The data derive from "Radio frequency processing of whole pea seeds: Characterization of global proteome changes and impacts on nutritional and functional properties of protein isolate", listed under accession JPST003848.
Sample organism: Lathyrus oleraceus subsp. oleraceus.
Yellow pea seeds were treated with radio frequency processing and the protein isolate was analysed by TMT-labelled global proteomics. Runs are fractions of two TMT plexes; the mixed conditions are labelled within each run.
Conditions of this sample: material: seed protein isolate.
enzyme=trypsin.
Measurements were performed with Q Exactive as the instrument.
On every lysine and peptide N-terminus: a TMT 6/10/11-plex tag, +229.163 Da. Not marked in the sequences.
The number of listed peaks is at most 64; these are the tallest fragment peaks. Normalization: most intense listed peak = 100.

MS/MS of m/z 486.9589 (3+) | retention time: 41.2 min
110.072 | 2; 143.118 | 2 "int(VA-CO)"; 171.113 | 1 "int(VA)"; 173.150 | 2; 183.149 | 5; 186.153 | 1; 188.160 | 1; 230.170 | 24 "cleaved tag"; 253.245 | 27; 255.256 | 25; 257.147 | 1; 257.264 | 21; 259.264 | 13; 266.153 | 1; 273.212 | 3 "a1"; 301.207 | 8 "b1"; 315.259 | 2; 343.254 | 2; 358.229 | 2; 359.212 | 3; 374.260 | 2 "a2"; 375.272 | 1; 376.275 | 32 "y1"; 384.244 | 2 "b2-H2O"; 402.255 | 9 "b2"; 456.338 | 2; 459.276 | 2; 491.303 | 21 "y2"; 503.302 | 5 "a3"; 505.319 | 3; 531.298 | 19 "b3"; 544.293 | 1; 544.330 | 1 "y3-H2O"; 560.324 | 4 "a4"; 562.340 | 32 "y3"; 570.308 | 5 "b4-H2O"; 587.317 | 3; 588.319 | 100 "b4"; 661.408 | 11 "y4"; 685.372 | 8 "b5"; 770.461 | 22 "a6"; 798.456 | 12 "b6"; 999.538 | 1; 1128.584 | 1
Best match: ATEGPIVADK
Match confidence: very high
Modified residues: only the fixed ones
Elemental formula: C59[13C]8H113N13[15N]2O20
Theoretical neutral mass: 1457.8495 Da
Explained intensity: 73%
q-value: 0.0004
Observed mass: 1457.855 Da